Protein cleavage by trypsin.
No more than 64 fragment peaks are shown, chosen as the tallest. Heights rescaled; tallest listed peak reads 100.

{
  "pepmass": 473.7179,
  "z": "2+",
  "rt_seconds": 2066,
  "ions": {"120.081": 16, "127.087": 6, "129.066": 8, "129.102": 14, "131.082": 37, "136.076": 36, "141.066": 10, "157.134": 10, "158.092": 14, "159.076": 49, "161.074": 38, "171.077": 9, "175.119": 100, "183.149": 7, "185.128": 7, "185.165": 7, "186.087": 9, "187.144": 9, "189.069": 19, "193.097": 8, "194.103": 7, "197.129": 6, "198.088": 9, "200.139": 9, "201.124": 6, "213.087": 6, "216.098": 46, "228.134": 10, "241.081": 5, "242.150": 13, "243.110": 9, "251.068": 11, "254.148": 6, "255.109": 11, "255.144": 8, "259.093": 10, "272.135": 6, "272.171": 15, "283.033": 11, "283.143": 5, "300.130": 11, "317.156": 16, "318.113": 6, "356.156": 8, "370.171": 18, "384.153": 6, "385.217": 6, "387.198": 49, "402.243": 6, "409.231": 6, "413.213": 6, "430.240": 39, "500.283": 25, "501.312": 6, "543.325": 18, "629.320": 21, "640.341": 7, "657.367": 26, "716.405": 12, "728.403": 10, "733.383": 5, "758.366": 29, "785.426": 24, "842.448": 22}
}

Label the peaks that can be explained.
175.119 [y1]; 387.198 [y3]; 500.283 [y4]; 629.320 [y5]; 758.366 [y6]; 189.069 [b2]; 318.113 [b3]; 158.092 [y1-NH3]; 272.135 [y2-H2O]; 370.171 [y3-NH3]; 161.074 [a2]

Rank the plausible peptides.
GMEEIPDR
Probability: 0.99
Probable co-eluting peptide: AGVSQVLNR, 2+, precursor 472.27. Ions: 129.066 [b2]; 228.134 [b3]; 402.243 [y3]; 501.312 [y4]; 716.405 [y6]